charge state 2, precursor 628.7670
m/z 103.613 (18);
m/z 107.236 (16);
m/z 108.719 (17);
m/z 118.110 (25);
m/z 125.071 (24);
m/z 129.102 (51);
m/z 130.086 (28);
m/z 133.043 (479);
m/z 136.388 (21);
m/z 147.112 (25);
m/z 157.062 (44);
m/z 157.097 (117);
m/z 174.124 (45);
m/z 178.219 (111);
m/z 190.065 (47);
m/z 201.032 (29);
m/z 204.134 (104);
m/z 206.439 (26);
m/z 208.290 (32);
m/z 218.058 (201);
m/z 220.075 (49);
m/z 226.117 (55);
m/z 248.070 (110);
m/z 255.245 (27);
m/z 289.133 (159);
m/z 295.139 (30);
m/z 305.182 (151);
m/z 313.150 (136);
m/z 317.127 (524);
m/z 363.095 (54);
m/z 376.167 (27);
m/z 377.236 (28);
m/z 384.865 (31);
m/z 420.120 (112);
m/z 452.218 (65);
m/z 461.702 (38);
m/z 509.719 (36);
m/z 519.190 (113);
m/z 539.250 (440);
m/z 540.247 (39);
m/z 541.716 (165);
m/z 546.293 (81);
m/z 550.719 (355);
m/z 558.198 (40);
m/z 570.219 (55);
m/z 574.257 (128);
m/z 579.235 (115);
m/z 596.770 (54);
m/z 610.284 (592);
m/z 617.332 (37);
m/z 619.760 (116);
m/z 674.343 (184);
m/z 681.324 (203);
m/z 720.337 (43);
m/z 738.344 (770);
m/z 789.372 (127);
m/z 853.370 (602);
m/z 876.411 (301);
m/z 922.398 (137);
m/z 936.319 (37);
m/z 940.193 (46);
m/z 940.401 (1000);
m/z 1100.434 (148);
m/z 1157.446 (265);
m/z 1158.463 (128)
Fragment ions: y1 +K = 147.11, y2 +G = 204.13, y3 +T = 305.18, y4 +M(+15.99) = 452.22, y5 +S = 539.25, y6 +A = 610.28, y7 +A = 681.32, y8 +G = 738.34, y9 +D = 853.37, y10 +S = 940.40, y11 +C(+57.02) = 1100.43, y11++ = 550.72, b2 +GV = 157.10, b3 +C(+57.02) = 317.13, b5 +SD = 519.19, y1-NH3 = 130.09, y6-CH4SO = 546.29, y7-CH4SO = 617.33, y8-CH4SO = 674.34, y8-H2O = 720.34, y9-CH4SO = 789.37, y10-CH4SO = 876.41, y10-H2O = 922.40, y10-H2O++ = 461.70, y11-H2O++ = 541.72, b6-H2O = 558.20, a2 = 129.10, a3 = 289.13, prec-CH4SO++ = 596.77, prec-H2O++ = 619.76, internal C(+57.02)S-CO = 220.08, internal C(+57.02)S = 248.07, internal C(+57.02)SD = 363.10, internal C(+57.02)SDG = 420.12, immonium C(cam) = 133.04, y5 isotope = 540.25
Candidates: {"GVC(+57.02)SDGAASM(+15.99)TGK": "99%"}
Mods: carbamidomethylation on C3 and oxidation on M10 | Molecular formula: C47H81N15O21S2 | Theoretical neutral mass: 1255.5173 Da | Precursor error: +1.7 ppm | Explained intensity: 81% | Bond coverage: 11 of 12 | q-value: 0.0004 | Observed mass: 1255.519 Da | Peptide ends: one end was not made by the enzyme | Order not shown by the fragments: G1-V2

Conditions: Sample conditions: run type: standard; material: synthetic tryptic peptide pool. Precursors were fragmented using HCD; instrument: Orbitrap Fusion ETD. Source: synthetic peptides.